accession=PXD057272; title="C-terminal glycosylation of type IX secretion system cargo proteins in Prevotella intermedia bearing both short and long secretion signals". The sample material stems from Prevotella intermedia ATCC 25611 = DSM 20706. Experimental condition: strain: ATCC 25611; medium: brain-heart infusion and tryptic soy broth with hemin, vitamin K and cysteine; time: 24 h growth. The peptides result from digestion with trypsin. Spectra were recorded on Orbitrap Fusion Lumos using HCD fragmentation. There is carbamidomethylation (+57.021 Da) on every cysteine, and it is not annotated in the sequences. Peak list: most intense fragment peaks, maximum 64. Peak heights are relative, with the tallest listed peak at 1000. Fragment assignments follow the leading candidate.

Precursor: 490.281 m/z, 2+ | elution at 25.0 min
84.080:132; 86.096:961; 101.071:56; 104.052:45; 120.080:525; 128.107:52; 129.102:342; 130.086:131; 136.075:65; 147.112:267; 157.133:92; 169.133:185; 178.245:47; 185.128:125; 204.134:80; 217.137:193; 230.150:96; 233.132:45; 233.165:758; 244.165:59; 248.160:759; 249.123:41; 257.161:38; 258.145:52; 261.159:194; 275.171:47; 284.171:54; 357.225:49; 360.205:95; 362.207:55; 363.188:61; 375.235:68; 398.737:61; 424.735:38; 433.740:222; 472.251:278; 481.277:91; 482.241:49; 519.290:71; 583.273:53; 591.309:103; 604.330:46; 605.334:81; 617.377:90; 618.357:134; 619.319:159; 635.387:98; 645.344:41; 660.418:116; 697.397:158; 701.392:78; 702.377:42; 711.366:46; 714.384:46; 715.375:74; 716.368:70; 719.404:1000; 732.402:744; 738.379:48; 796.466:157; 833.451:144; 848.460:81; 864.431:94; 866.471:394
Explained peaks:
  84.080 imm(K-NH3)
  86.096 imm(L/I)
  120.080 imm(F)
  129.102 y(1)-H2O+
  130.086 y(1)-NH3+
  147.112 y(1)+
  230.150 y(2)-H2O+
  233.165 a(2)+
  248.160 y(2)+
  249.123 internal-FT
  261.159 b(2)+
  357.225 internal-TVR
  360.205 y(6)++
  362.207 b(3)+
  363.188 y(3)+
  424.735 y(7)-H2O++
  433.740 y(7)++
  472.251 internal-TVRD
  481.277 p-H2O++
  519.290 y(4)+
  617.377 b(5)+
  618.357 y(5)+
  701.392 y(6)-H2O+
  702.377 y(6)-NH3+
  715.375 b(6)-NH3+
  719.404 y(6)+
  732.402 b(6)+
  833.451 b(7)+
  848.460 y(7)-H2O+
  866.471 y(7)+
Peptide candidates: {"LFTVRDTK": "99%"}
Mods: none
Cleavages seen: 7 of 7
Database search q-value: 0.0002
Order taken from the database: none